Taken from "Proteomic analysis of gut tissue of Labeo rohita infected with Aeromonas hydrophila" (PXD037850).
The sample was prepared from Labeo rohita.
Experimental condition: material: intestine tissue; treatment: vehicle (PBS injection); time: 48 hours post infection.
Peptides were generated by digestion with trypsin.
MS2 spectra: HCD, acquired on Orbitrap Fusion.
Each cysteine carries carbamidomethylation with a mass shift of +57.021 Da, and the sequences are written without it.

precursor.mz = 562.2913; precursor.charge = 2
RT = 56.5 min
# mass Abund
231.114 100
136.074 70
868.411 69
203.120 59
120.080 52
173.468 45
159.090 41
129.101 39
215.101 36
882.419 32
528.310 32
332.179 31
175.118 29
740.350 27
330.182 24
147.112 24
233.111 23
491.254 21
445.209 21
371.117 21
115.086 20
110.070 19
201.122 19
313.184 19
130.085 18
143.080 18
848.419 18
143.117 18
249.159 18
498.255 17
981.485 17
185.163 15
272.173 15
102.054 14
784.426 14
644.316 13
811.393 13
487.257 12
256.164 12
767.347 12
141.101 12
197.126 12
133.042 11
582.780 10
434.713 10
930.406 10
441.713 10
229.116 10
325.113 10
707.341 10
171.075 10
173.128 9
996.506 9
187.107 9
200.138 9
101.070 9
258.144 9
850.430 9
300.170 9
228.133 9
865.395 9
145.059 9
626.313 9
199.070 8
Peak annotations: y1+ (175.118), y3+ (498.255), y6+ (740.350), y7+ (811.393), y8+ (868.411), y8++ (434.713), y9+ (981.485), y9++ (491.254), b1+ (143.080), b2+ (256.164), b3+ (313.184), b7+ (626.313), a1+ (115.086), imm. H (110.070), imm. W (159.090)
Leading candidate: [Carbamyl]-VIGAGNAWHR (85%); else other (15%)
Modifications: carbamylation on the N-terminus
Monoisotopic mass: 1122.5683 Da
Error: -0.2 ppm
Backbone bonds with an ion: 6 of 9
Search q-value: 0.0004
Protein match: Cysteine and glycine-rich protein 1 (H4Q32_016027, A0ABQ8LGZ6)
Taxon: Labeo rohita
Residues the ladder does not order: G5-A7, W8-H9